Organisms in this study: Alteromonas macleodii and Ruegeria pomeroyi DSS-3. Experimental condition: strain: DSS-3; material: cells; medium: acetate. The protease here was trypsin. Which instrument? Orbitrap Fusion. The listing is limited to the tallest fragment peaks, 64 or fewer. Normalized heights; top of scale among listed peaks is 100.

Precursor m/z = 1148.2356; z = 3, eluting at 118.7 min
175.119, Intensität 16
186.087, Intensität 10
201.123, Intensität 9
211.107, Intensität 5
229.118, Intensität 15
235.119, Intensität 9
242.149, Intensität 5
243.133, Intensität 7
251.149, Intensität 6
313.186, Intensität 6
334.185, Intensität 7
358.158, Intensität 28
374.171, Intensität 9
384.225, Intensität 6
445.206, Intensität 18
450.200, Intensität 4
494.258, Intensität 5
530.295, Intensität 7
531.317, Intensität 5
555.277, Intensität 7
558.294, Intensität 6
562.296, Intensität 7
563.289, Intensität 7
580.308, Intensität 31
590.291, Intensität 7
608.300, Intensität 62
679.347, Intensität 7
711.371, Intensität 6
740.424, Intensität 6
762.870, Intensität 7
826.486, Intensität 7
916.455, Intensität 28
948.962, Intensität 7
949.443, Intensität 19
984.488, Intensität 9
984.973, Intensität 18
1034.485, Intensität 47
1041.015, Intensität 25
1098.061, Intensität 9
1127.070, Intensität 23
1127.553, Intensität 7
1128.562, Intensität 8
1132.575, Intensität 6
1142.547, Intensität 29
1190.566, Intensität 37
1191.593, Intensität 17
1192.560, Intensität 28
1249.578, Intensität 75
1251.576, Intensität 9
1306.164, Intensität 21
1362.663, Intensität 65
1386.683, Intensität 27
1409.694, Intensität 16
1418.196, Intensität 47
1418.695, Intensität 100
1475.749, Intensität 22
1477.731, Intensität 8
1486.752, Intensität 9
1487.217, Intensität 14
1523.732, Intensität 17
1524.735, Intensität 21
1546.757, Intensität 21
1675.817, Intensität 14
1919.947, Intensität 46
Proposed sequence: EVELHPEDAGLPVHPFEAIIGGTPEENATAFR (99%)
Modifications: none; Monoisotopic mass: 3441.6841 Da; Precursor mass error: +0.3 ppm; Share of listed intensity explained: 82%; Protein's organism: Ruegeria pomeroyi; Precursor neutral mass: 3441.685 Da; Order not shown by the fragments: E1-V2, P6-D8, A9-L11, P12-V13, P15-F16, G22-T23, P24-E26, N27-F31
Peak labels:
* 175.119 = y_1
* 186.087 = internal NA
* 201.123 = a_2
* 211.107 = b_2-H2O
* 229.118 = b_2
* 235.119 = internal HP
* 242.149 = internal AGL
* 243.133 = internal EL
* 251.149 = internal LH
* 334.185 = internal PVH
* 358.158 = b_3
* 374.171 = internal PFE
* 445.206 = internal PFEA
* 558.294 = internal PFEAI
* 580.308 = a_5
* 590.291 = b_5-H2O
* 608.300 = b_5
* 679.347 = y_6
* 948.962 = b_17²⁺
* 949.443 = b_8
* 984.488 = b_18²⁺
* 1034.485 = y_9
* 1041.015 = b_19²⁺
* 1127.070 = y_21²⁺
* 1142.547 = precursor-NH3³⁺
* 1190.566 = b_11
* 1192.560 = y_11
* 1249.578 = y_12
* 1362.663 = y_13
* 1386.683 = b_13
* 1409.694 = y_27-NH3²⁺
* 1418.196 = y_27²⁺
* 1418.695 = y_27²⁺ 13C
* 1475.749 = y_14
* 1477.731 = y_28-H2O²⁺
* 1486.752 = y_28²⁺
* 1523.732 = b_14
* 1524.735 = b_14 13C
* 1546.757 = y_15
* 1675.817 = y_16
* 1919.947 = y_18